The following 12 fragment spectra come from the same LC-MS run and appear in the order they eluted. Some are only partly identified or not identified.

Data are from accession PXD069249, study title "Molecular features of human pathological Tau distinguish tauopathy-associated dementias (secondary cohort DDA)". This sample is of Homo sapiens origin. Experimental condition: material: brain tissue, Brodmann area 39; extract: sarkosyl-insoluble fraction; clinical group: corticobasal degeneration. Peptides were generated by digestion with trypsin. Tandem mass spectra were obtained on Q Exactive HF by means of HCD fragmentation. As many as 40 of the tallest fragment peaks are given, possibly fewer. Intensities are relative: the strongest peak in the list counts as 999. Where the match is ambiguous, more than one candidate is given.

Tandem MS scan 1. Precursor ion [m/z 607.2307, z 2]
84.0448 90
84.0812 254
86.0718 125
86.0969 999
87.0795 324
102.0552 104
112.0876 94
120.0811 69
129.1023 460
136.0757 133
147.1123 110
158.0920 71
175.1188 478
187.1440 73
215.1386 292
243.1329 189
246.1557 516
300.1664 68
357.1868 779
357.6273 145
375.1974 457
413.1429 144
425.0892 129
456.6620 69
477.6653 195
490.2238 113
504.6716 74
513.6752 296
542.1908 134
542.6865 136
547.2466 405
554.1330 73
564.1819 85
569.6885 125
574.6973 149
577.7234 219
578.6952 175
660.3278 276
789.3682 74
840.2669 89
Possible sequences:
  IEEELGDEAR plus an iron(III) ion in place of three protons (+52.911 Da), site not determined - 90%
Neutral mass: 1212.447 Da
Assignments: 175.1188 y1; 246.1557 y2; 375.1974 y3; 490.2238 y4; 547.2466 y5; 660.3278 y6; 789.3682 y7; 243.1329 b2; 425.0892 b3; 554.1330 b4; 158.0920 y1-17; 357.1868 y3-18; 215.1386 a2; 84.0448 immonium E-18; 86.0969 immonium L/I; 102.0552 immonium E; 112.0876 immonium R-17

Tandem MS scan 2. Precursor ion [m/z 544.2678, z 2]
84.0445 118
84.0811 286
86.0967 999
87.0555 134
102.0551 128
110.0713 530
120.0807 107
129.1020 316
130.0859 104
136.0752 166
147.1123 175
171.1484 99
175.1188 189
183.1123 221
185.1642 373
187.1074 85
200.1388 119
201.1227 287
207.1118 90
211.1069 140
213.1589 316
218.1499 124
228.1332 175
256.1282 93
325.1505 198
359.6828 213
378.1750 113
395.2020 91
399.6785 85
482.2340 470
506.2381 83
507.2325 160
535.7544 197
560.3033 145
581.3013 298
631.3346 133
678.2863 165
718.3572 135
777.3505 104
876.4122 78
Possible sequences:
  (+27.99)-NLNHVSYGR - 85%
Error: +0.4 ppm
Explained intensity: 50%
Neutral mass: 1086.521 Da
Assignments: 175.1188 y1; 395.2020 y3; 482.2340 y4; 581.3013 y5; 718.3572 y6; 359.6828 y6^2+; 256.1282 b2; 507.2325 b4; 378.1750 y3-17; 228.1332 a2; 535.7544 parent-17^2+; 187.1074 int VS; 86.0967 immonium L/I; 87.0555 immonium N; 110.0713 immonium H; 136.0752 immonium Y

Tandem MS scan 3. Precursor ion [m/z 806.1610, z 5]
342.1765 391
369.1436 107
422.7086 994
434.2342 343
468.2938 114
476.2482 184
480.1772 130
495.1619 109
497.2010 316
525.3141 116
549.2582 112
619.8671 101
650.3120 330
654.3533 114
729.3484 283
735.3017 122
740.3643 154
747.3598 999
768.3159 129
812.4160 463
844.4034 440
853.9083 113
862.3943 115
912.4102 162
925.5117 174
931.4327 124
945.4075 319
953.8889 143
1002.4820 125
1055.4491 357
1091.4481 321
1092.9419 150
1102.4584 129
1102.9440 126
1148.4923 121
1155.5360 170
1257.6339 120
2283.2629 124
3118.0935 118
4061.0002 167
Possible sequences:
  EEMGHLMQ(+0.98)AEDTSHHTAPMSVPEPHAATASPPTDGTTR with an M+1 precursor - 45%
  EEMGHLMQAEDTSHHTAPMSVPEPHAATASPPTDGTTR with an M+2 precursor - 15%
The extra dalton could be deamidation or an isotope peak.
Neutral mass: 4025.769 Da (M+1 peak)
Assignments (best match): 434.2342 y4; 549.2582 y5; 650.3120 y6; 747.3598 y7; 844.4034 y8; 422.7086 y8^2+; 931.4327 y9; 1002.4820 y10; 740.3643 y15^2+; 953.8889 b17^2+; 729.3484 y7-18; 1102.4584 b20-18^2+; 1102.9440 b20-17^2+

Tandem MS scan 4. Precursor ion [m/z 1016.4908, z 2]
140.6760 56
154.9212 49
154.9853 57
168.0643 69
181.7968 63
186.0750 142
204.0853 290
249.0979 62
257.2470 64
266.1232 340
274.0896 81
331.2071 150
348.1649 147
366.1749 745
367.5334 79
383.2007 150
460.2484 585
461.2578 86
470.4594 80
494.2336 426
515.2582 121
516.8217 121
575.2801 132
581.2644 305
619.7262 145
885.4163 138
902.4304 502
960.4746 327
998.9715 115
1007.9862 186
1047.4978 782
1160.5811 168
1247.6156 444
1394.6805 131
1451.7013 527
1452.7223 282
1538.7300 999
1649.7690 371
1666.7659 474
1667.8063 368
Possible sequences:
  N(+0.98)LHQSGFSLSGTQVDEGVR - 98%
Error: +0.6 ppm
Explained intensity: 68%
Neutral mass: 2030.967 Da
Assignments: 331.2071 y3; 460.2484 y4; 575.2801 y5; 960.4746 y9; 1047.4978 y10; 1160.5811 y11; 1247.6156 y12; 1394.6805 y13; 1451.7013 y14; 1538.7300 y15; 902.4304 y17^2+; 366.1749 b3; 494.2336 b4; 581.2644 b5; 1649.7690 y16-17; 348.1649 b3-18; 266.1232 int HQ

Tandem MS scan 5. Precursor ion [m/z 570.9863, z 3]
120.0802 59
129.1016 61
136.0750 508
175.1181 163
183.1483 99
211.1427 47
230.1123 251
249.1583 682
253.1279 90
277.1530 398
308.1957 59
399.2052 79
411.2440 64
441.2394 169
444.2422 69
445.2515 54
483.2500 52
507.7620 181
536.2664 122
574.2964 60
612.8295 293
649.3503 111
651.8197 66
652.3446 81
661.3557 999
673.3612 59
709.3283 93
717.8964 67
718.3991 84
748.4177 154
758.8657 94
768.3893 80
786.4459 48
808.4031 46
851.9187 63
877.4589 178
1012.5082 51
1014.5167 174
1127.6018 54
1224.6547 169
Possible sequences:
  YLLPPIHEVIHSHR - 99%
Error: +0.3 ppm
Explained intensity: 81%
Neutral mass: 1709.937 Da
Specificity: one end was not made by the enzyme
Assignments: 175.1181 y1; 399.2052 y3; 536.2664 y4; 649.3503 y5; 748.4177 y6; 877.4589 y7; 1014.5167 y8; 507.7620 y8^2+; 1127.6018 y9; 1224.6547 y10; 612.8295 y10^2+; 661.3557 y11^2+; 441.2394 y11^3+; 717.8964 y12^2+; 277.1530 b2; 652.3446 y11-18^2+; 249.1583 a2; 183.1483 int LP-28; 211.1427 int LP; 308.1957 int LPP; 445.2515 int PPIH; 574.2964 int PPIHE; 673.3612 int PPIHEV; 136.0750 immonium Y; 718.3991 y12^2+ 13C

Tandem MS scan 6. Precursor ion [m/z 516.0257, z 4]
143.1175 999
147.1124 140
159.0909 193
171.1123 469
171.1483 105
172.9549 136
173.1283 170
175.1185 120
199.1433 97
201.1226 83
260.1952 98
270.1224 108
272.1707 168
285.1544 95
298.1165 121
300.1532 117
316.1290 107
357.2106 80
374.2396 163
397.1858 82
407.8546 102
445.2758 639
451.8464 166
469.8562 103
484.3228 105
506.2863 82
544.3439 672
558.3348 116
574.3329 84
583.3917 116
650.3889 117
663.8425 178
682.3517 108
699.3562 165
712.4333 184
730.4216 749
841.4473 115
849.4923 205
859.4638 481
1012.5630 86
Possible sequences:
  VVYSTLAGEQYHEVLVPR with an M+1 precursor - 99%
Explained intensity: 19%
Neutral mass: 2060.074 Da (M+1 peak)
Assignments: 175.1185 y1; 272.1707 y2; 484.3228 y4; 583.3917 y5; 712.4333 y6; 849.4923 y7; 1012.5630 y8; 663.8425 y11^2+; 699.3562 y12^2+; 199.1433 b2; 171.1483 a2

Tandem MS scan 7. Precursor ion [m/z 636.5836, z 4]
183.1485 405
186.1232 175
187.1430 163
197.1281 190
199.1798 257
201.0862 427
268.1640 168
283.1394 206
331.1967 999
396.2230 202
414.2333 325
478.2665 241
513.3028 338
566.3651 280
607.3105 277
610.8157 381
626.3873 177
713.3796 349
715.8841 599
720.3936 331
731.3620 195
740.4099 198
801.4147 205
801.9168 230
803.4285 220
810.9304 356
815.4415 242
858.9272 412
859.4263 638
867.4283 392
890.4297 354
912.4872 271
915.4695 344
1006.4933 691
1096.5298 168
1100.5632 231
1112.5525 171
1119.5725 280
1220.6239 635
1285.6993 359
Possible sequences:
  YIN(+0.98)GLDPEPLPLMDLC(+71.04)RRSIR - 30%
Neutral mass: 2542.305 Da
Assignments: 1220.6239 y9; 610.8157 y9^2+; 715.8841 y11^2+; 1096.5298 b10-17; 1119.5725 b19-18^2+

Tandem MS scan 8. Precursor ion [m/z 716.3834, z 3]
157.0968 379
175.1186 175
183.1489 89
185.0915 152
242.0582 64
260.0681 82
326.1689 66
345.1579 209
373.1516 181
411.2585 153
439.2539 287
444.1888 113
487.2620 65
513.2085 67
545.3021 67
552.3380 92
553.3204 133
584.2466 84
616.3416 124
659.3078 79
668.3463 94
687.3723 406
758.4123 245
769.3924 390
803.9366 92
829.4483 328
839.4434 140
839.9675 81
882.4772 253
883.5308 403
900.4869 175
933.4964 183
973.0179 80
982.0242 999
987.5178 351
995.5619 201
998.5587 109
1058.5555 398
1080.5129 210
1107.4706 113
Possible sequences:
  SPPTSASVSTVIDGPTQILVR, carrying a sodium ion in place of a proton (+21.982 Da) at an undetermined site - 40%
Neutral mass: 2146.128 Da
Assignments: 175.1186 y1; 883.5308 y8; 803.9366 y15^2+; 933.4964 y18^2+; 982.0242 y19^2+; 687.3723 y20^3+; 185.0915 b2; 973.0179 y19-18^2+; 157.0968 a2

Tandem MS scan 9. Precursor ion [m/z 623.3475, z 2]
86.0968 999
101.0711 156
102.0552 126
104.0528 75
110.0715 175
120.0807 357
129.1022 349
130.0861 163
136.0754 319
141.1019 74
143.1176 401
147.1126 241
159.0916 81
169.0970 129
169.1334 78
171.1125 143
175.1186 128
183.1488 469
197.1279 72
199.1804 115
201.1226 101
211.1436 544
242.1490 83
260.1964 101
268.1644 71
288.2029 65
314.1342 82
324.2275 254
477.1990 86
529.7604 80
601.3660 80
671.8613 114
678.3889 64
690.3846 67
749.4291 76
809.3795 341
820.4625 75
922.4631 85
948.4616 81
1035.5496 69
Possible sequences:
  PLIIPTDYWK - 75%
Neutral mass: 1244.680 Da
Assignments: 147.1126 y1; 809.3795 y6; 922.4631 y7; 1035.5496 y8; 211.1436 b2; 324.2275 b3; 129.1022 y1-18; 130.0861 y1-17; 183.1488 a2; 314.1342 int PTD; 477.1990 int PTDY; 86.0968 immonium L/I; 136.0754 immonium Y; 159.0916 immonium W

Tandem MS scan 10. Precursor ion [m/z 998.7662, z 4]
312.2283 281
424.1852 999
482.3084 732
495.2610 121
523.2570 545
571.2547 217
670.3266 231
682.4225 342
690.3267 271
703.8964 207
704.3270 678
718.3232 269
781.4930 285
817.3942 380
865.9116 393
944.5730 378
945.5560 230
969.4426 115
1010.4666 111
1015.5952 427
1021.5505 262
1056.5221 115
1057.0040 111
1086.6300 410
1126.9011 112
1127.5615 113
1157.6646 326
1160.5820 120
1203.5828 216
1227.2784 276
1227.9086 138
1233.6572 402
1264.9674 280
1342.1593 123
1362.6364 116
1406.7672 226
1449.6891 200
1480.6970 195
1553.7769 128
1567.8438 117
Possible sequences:
  VVLAETTTAHATLTGLHYYHQDWSHAAAYVTVPPLR with an M+2 precursor - 65%
  VVLAETTTAHATLTGLHYYHQ(+0.98)DWSHAAAYVTVPPLR with an M+1 precursor - 25%
The extra dalton could be deamidation or an isotope peak.
Neutral mass: 3991.036 Da (M+2 peak)
Assignments (best match): 482.3084 y4; 682.4225 y6; 781.4930 y7; 1015.5952 y9; 1086.6300 y10; 1157.6646 y11; 1567.8438 y14; 312.2283 b3; 1203.5828 b22-17^2+

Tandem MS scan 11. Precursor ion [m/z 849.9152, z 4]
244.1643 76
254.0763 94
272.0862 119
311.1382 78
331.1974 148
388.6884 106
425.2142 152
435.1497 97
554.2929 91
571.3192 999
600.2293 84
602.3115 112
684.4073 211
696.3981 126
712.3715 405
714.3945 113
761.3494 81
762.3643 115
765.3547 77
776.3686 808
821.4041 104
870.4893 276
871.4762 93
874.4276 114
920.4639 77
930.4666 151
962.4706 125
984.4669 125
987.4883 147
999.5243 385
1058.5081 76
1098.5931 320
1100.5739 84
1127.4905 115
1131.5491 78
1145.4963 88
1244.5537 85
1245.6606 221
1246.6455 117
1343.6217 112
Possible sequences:
  ATLTDLVPGTEYGVGISAVMN(+0.98)SQQSVPATM(+15.99)NAR with an M+1 precursor - 30%
  ATLTDLVPGTEYGVGISAVMNSQ(+0.98)QSVPATM(+15.99)NAR with an M+1 precursor - 10%
  ATLTDLVPGTEYGVGISAVMNSQQ(+0.98)SVPATM(+15.99)NAR with an M+1 precursor - 10%
  ATLTDLVPGTEYGVGISAVMNSQQSVPATM(+15.99)NAR with an M+2 precursor - 10%
The extra dalton could be deamidation or an isotope peak.
Neutral mass: 3395.632 Da (M+1 peak)
Assignments (best match): 776.3686 y7; 388.6884 y7^2+; 962.4706 y9; 714.3945 b7; 712.3715 y7-64; 696.3981 b7-18

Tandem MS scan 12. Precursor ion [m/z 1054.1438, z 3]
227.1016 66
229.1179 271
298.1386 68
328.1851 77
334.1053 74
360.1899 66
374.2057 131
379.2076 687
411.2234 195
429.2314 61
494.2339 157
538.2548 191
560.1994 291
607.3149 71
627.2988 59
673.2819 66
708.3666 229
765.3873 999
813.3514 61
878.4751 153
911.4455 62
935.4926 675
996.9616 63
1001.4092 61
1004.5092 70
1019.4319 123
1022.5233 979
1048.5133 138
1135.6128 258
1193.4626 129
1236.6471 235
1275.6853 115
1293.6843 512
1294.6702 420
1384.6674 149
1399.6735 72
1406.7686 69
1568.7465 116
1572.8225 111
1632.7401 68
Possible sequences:
  EVVTSEDGSDC(+71.04)PEAM(+15.99)DLGTLSGIGTLDGFR with an M+2 precursor - 90%
  EVVTSEDGSDC(+71.04)P(+15.99)EAMDLGTLSGIGTLDGFR with an M+2 precursor - 5%
The site of the modification is ambiguous.
Explained intensity: 80%
Neutral mass: 3159.410 Da (M+2 peak)
Assignments (best match): 379.2076 y3; 494.2339 y4; 607.3149 y5; 708.3666 y6; 765.3873 y7; 878.4751 y8; 935.4926 y9; 1022.5233 y10; 1135.6128 y11; 1236.6471 y12; 1293.6843 y13; 1406.7686 y14; 229.1179 b2; 328.1851 b3; 429.2314 b4; 1019.4319 b10; 1193.4626 b11; 1004.5092 y10-18; 1275.6853 y13-18; 411.2234 b4-18; 627.2988 b6-18; 1001.4092 b10-18; 227.1016 int PE; 298.1386 int PEA; 334.1053 int AM(+15.99)D; 560.1994 int PEAM(+15.99)D; 673.2819 int PEAM(+15.99)DL